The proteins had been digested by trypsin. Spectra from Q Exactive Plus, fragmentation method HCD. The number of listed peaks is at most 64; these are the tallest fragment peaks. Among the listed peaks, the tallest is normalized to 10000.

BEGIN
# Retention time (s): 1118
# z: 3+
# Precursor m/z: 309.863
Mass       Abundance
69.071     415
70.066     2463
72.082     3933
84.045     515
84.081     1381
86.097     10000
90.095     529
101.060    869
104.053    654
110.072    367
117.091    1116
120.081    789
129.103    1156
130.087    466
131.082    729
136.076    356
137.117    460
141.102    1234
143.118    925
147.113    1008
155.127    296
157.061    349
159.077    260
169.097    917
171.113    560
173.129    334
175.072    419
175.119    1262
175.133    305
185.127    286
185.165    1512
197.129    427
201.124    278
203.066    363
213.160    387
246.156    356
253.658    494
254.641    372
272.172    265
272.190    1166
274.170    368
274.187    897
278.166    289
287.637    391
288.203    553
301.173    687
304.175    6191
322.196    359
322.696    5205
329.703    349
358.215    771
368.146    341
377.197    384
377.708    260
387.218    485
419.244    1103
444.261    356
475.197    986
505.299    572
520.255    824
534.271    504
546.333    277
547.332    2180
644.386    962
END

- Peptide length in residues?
  8 residues long.

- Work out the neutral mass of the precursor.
  926.567 Da, the result of (m/z minus 1.00728) times 3.

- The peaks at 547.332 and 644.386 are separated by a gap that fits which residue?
  The spacing comes out at 97.054. That corresponds to proline (P), residue mass 97.053.

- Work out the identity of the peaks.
  70.07 immonium P, 72.08 immonium V, 84.05 immonium E-H2O, 86.10 immonium L/I, 137.12 y1-H2O, 141.10 int AP-CO, 143.12 int VA-CO, 155.13 y1, 169.10 int AP, 171.11 int VA, 185.17 a2, 213.16 b2, 274.17 y4^2, 322.70 y5^2, 358.22 y6^2, 547.33 y4, 644.39 y5

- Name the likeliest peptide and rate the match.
  IVAPPER[Label:13C(6)15N(4)]K[Label:13C(6)15N(2)] - good, 85%